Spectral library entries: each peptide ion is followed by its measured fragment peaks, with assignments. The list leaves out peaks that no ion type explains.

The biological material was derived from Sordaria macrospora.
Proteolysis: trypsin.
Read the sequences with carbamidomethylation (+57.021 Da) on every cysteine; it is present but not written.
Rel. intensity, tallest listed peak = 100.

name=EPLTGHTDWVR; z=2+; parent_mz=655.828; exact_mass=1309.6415
|M/Z|Abund|label|
|:---|:---|:---|
|110.071|17|imm(H)|
|175.119|37|y1+|
|187.144|11|LT-CO internal|
|197.128|6|LT-H2O internal|
|199.108|12|a2+|
|209.092|21|b2-H2O+|
|215.140|10|LT internal|
|227.102|7|b2+|
|274.187|9|y2+|
|296.135|6|TGH internal|
|322.176|8|b3-H2O+|
|398.200|12|y6-H2O++|
|407.202|15|y6++|
|423.226|11|b4-H2O+|
|426.707|9|y7-H2O++|
|460.267|55|y3+|
|477.232|9|y8-H2O++|
|486.237|23|y8++|
|542.778|12|y9++|
|575.294|21|y4+|
|582.301|8|y10-H2O++|
|591.302|11|y10++|
|617.304|8|b6-H2O+|
|646.823|100|precursor-H2O++|
|676.342|49|y5+|
|813.405|43|y6+|
|833.386|19|b8-H2O+|
|870.422|99|y7+|
|971.470|64|y8+|
|1084.555|25|y9+|
$$$$
Probability correct: 0.99

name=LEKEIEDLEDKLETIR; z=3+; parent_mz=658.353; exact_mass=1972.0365
|M/Z|Abund|label|
|:---|:---|:---|
|175.119|23|y1+|
|215.139|81|a2+|
|243.133|43|b2+|
|358.161|11|IED internal|
|371.229|10|b3+|
|380.239|13|y6++|
|389.251|30|y3+|
|437.752|15|y7++|
|482.260|12|b4-H2O+|
|500.271|35|b4+|
|518.293|56|y4+|
|558.818|40|y9++|
|577.643|39|y14+++|
|613.354|11|b5+|
|616.323|22|y10++|
|631.378|87|y5+|
|671.843|14|b11++|
|680.850|38|y11++|
|728.380|14|b12++|
|737.393|53|y12++|
|759.475|38|y6+|
|801.914|72|y13++|
|839.416|11|b7-H2O+|
|857.436|41|b7+|
|865.963|100|y14++|
|874.501|53|y7+|
|930.478|23|y15++|
|1003.545|43|y8+|
|1116.632|26|y9+|
|1231.659|23|y10+|
|1360.700|24|y11+|
|1584.802|45|b13+|
$$$$
Probability correct: 0.99

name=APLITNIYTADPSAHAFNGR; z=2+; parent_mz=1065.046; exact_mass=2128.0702
|M/Z|Abund|label|
|:---|:---|:---|
|183.150|3|PL-CO internal|
|211.144|6|PL internal|
|282.181|19|b3+|
|324.229|6|PLI internal|
|329.184|4|ITN internal|
|367.270|6|a4+|
|395.266|7|b4+|
|425.278|4|PLIT internal|
|493.253|4|y4+|
|496.317|4|b5+|
|539.321|3|PLITN internal|
|564.290|6|y5+|
|593.329|5|b6-NH3+|
|610.357|7|b6+|
|652.401|4|PLITNI internal|
|695.446|5|a7+|
|701.352|7|y6+|
|706.417|5|b7-NH3+|
|723.440|8|b7+|
|772.389|3|y7+|
|939.448|3|y9-NH3+|
|956.472|100|y9+|
|1071.495|11|y10+|
|1142.541|13|y11+|
|1173.607|6|b11+|
|1243.584|19|y12+|
|1389.617|3|y13-NH3+|
|1406.647|22|y13+|
|1519.746|4|y14+|
|1734.812|6|y16+|
|1847.883|3|y17+|
$$$$
Probability correct: 0.99